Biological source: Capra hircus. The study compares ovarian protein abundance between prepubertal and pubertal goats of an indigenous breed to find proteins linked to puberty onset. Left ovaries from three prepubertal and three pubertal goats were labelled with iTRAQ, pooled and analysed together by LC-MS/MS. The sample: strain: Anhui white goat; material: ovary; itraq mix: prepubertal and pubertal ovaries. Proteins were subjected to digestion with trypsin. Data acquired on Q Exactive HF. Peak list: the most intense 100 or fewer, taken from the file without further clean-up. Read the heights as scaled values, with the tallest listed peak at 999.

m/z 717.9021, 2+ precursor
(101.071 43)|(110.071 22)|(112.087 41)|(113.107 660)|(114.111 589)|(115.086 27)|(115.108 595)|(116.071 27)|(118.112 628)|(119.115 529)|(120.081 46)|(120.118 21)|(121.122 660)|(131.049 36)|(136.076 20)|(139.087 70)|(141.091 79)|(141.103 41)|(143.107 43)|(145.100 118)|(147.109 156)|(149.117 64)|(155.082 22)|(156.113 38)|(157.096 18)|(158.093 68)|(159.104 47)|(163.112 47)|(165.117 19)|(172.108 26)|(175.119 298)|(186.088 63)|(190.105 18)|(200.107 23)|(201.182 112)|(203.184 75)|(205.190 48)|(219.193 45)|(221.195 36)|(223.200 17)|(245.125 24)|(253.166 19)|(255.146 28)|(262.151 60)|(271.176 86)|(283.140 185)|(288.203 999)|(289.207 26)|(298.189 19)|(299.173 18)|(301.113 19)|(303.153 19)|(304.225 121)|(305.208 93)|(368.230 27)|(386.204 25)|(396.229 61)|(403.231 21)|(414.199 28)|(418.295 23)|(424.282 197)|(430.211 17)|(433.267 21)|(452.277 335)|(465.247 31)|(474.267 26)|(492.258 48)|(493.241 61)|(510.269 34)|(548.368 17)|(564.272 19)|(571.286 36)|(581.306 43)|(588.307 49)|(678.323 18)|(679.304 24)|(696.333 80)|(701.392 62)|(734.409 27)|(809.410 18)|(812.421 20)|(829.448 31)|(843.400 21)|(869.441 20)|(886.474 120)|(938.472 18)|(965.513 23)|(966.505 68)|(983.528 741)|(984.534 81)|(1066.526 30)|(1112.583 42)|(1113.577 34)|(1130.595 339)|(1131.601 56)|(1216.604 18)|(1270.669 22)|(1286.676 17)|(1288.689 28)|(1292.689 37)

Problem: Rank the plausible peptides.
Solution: (+304.21)-FPGQLNADLR (prob. 99%)

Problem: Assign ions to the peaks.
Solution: y2 288.203; y9 983.528; tag reporter 113.107; tag reporter 121.122; tag reporter 118.112; tag reporter 115.108; tag reporter 114.111; tag reporter 119.115; b8-NH3 1130.595; b1 452.277; y1 175.119; a1 424.282; internal PGQ 283.140; y8 886.474; y2-NH3 271.176; y9 M+1 984.534; y1-NH3 158.093; y9-NH3 966.505; internal GQ 186.088; y6 701.392; b8-NH3 M+1 1131.601; y5 588.307; Imm-Q 101.071; internal PGQLNA 581.306; Imm-R-NH3 112.087; y5-NH3 571.286; internal PGQLN 510.269; y7 829.448; internal LNAD 414.199; b4 734.409; y2 M+1 289.207; y4 474.267; y3-NH3 386.204; y9-H2O 965.513; internal PG 155.082; tag reporter 120.118; y3 403.231; y8-NH3 869.441; y7-NH3 812.421; internal NAD 301.113; internal GQL 299.173

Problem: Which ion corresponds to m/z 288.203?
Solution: m/z 288.203 is due to y2, that is, the last 2 residues (LR), charge 1+.

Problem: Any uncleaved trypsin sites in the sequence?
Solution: Missed sites: 0.